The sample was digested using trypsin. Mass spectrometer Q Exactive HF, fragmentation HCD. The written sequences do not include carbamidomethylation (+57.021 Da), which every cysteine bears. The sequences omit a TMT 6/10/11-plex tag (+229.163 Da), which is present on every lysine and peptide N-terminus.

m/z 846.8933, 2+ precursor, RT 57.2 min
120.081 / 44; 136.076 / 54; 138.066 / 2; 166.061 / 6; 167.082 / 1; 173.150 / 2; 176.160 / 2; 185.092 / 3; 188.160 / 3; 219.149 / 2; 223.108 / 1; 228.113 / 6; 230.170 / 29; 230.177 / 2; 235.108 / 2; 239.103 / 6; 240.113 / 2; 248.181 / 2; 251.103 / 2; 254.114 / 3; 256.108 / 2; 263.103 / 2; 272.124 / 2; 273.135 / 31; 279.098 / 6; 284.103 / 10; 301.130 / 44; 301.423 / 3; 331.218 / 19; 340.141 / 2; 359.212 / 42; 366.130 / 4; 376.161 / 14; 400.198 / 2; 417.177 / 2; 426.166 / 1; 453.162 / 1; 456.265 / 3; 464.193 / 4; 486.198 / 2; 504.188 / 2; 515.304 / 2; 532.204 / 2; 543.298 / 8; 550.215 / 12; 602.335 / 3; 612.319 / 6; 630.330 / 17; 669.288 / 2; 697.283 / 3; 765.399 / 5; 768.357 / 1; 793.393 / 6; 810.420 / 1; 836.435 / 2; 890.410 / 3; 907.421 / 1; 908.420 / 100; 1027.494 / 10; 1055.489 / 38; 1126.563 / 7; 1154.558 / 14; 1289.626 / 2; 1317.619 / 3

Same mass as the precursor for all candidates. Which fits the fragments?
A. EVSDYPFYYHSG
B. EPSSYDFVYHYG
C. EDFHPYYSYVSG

Candidate B: EPSSYDFVYHYG. Series b and y, matched ions: 1 for A, 11 for B and 1 for C.

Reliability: 99%
Identified fragments: 908.42 = b6; 136.08 = imm Y; 301.13 = internal YH; 120.08 = imm F; 359.21 = b1; 1055.49 = b7; 273.14 = internal YH-CO; 230.17 = cleaved tag; 331.22 = a1; 630.33 = b4; 1154.56 = b8; 376.16 = y3; 550.22 = internal PSSYD; 1027.49 = a7; 543.30 = b3; 1126.56 = a8; 612.32 = b4-H2O; 239.10 = y2; 279.10 = internal YD; 793.39 = b5; 765.40 = a5; 366.13 = internal SYD; 464.19 = internal YHY; 254.11 = internal PSS-H2O; 890.41 = b6-H2O; 602.34 = a4; 456.27 = b2; 185.09 = internal PS; 697.28 = internal PSSYDF; 1317.62 = b9; 1289.63 = a9; 251.10 = internal SY; 235.11 = internal DF-CO; 272.12 = internal PSS; 515.30 = a3; 400.20 = internal VYH; 263.10 = internal DF; 167.08 = internal PS-H2O; 426.17 = internal YDF; 453.16 = internal SSYD; 223.11 = internal SY-CO